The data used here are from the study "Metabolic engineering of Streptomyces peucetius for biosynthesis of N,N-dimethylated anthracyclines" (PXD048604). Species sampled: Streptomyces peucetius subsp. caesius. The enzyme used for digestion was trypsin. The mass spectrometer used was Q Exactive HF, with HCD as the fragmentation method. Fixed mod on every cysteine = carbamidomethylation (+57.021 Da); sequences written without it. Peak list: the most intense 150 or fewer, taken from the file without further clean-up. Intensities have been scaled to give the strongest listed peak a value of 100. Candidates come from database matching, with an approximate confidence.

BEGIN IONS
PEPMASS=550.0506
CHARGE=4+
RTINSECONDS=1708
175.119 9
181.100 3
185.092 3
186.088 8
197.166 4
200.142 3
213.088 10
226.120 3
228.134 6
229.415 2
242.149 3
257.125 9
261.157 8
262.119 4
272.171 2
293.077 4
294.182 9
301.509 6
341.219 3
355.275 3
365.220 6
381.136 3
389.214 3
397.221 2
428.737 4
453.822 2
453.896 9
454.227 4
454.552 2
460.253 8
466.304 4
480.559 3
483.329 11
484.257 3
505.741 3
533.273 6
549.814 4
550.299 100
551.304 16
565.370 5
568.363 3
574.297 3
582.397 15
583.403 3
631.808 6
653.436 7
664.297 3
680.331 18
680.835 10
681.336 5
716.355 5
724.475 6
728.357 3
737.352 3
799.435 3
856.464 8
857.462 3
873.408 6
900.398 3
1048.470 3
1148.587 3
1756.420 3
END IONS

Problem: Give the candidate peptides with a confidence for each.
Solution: KLIQVAANPDYQGPNKAQNK, confident

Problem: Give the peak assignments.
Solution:
y2	261.157
y3	389.214
y4	460.253
y7	799.435
y8	856.464
y8++	428.737
y10++	574.297
y11++	631.808
y12++	680.331
y12+++	453.896
y13++	737.352
b3	355.275
b4	483.329
b5	582.397
b6	653.436
b7	724.475
y9-NH3++	484.257
y13-H2O++	728.357
b4-NH3	466.304
b5-NH3	565.370
internal-PD-CO	185.092
internal-AN	186.088
internal-PD	213.088
internal-QV	228.134
internal-IQ	242.149
internal-AAN	257.125
internal-IQV	341.219
internal-GPNK	397.221
y12+++ M+1	454.227
b5 M+1	583.403
y12++ M+1	680.835
y12++ M+2	681.336
y8 M+1	857.462

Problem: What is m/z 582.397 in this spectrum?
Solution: At m/z 582.397: b5, corresponding to the first 5 residues (KLIQV), charge 1+.